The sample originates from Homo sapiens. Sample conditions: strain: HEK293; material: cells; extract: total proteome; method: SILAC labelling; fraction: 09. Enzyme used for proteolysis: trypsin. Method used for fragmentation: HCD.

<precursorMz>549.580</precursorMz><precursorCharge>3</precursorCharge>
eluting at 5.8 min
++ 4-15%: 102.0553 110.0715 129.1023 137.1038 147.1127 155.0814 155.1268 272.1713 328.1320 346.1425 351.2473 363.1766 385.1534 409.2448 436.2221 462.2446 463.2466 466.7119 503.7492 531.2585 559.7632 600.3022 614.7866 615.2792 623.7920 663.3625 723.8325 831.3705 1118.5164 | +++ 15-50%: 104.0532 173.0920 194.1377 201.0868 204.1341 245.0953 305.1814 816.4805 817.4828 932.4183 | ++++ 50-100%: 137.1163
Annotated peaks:
mz,ion
147.1127,y1
463.2466,y3
600.3022,y4
831.3705,y6
932.4183,y7
466.7119,y7 2+
1118.5164,y9
559.7632,y9 2+
623.7920,y10 2+
723.8325,y12 2+
201.0868,b2
129.1023,y1-H2O
614.7866,y10-H2O 2+
615.2792,y10-NH3 2+
173.0920,a2
102.0553,imm. E
110.0715,imm. H
Sequences that fit:
1. AEAEQSVTC(cam)AHC(cam)RK	90%
Modifications: carbamidomethylation on C9 and carbamidomethylation on C12; Share of listed intensity explained: 32%; Protein's organism: Homo sapiens; Residues whose order the peaks leave open: A1-E2, A3-E4, S6-V7, C9-A10, C12-R13